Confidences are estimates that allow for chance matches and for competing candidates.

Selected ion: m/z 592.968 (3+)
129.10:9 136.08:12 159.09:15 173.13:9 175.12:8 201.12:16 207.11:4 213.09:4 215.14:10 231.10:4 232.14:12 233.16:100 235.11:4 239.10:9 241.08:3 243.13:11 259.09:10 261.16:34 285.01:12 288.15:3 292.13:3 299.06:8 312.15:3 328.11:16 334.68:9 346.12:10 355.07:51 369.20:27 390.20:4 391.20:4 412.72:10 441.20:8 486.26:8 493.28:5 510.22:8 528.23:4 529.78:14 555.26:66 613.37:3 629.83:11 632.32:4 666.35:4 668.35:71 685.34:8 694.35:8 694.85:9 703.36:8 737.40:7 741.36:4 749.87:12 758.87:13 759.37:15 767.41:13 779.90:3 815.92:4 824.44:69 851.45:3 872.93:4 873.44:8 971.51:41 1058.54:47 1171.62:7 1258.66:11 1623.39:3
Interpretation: FLEESLSFGVLGEHGR
Confidence in the match: 99%
Monoisotopic mass: 1775.8842 Da; Intensity explained: 78%; Bonds covered: 13 of 15; Protein match: Serine palmitoyltransferase 1 (SPTLC1, O15269); Protein positions: 272-287; Protein's organism: Homo sapiens; Observed mass: 1775.882 Da
What each peak is:
175.12 y1 +R
232.14 y2 +G
369.20 y3 +H
555.26 y5 +GE
668.35 y6 +L
334.68 y6 2+
767.41 y7 +V
824.44 y8 +G
412.72 y8 2+
971.51 y9 +F
486.26 y9 2+
1058.54 y10 +S
529.78 y10 2+
1171.62 y11 +L
1258.66 y12 +S
629.83 y12 2+
694.35 y13 2+ +E
758.87 y14 2+ +E
261.16 b2 +FL
390.20 b3 +E
685.34 y13-H2O 2+
749.87 y14-H2O 2+
233.16 a2
173.13 int SL-CO
201.12 int SL
207.11 int SF-CO
215.14 int LE-CO
231.10 int EE-CO
235.11 int SF
241.08 int EE-H2O
243.13 int LE
259.09 int EE
288.15 int SLS
292.13 int SFG
328.11 int EES-H2O
346.12 int EES
391.20 int SFGV
694.85 y13 2+ isotope
759.37 y14 2+ isotope

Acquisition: The sample comes from Homo sapiens. Experimental condition: run type: fraction series; strain: Hep3B; material: cells; health: hepatocellular carcinoma; method: Q Exactive, data-dependent LC-MS/MS; fraction: fraction 12. For these spectra the fragmentation method was HCD.